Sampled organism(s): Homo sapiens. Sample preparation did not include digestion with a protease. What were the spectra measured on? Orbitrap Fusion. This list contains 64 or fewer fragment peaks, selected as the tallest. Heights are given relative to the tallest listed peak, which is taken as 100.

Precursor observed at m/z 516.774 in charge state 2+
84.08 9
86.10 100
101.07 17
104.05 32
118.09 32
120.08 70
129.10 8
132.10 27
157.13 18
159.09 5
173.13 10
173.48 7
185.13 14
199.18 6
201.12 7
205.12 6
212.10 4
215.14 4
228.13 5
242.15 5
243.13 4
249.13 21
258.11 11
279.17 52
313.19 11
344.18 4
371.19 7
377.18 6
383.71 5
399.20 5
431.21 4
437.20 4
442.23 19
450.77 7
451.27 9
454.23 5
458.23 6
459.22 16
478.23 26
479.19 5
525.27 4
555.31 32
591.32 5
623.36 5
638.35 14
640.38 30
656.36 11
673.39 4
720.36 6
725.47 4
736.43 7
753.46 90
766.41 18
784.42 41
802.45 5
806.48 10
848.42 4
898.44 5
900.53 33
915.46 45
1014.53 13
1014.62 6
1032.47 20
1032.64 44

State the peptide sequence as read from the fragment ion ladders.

In neutral form, the 2+ precursor at m/z 516.774 has a mass of 1031.533 Da.

y fragments, read from the C-terminus, starting with one water and one proton (19.018):
y1 118.09: +99.07 = V
y2 249.13: +131.04 = M
y3 377.18: +128.05 = Q
y4 478.23: +101.05 = T
y5 591.32: +113.09 = L/I
y6 720.36: +129.04 = E
y7 848.42: +128.06 = Q
Beyond the last y ion, up to the whole peptide (MH+): 184.12 = a gap that could be A + L/I

b ions, from the N-terminus, starting at a proton (1.007):
b2 185.13: +184.12 = a gap that could be A + L/I
b3 313.19: +128.06 = Q
b4 442.23: +129.04 = E
b5 555.31: +113.08 = L/I
b6 656.36: +101.05 = T
b7 784.42: +128.06 = Q
b8 915.46: +131.04 = M
Going from the last b ion to the whole peptide (MH+ minus water): 99.07 = V

Together the steps give [184.12 Da]QELTQMV, with each open stretch written as its mass. Mass does not tell L from I, so L stands for either.

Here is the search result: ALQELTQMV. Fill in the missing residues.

184.12 Da is AL, whose residues add up to 184.121.
Whole peptide: calculated 1031.532 Da, measured 1031.533.

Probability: 99%
Explained peaks: 86.10 immonium L/I; 101.07 immonium Q; 104.05 immonium M; 118.09 y1; 157.13 a2; 185.13 b2; 215.14 internal LT; 242.15 internal LQ; 243.13 internal EL; 249.13 y2; 258.11 internal QE; 313.19 b3; 344.18 internal ELT; 371.19 internal LQE; 377.18 y3; 442.23 b4; 478.23 y4; 555.31 b5; 591.32 y5; 638.35 b6-H2O; 656.36 b6; 720.36 y6; 766.41 b7-H2O; 784.42 b7; 848.42 y7; 898.44 b8-NH3; 915.46 b8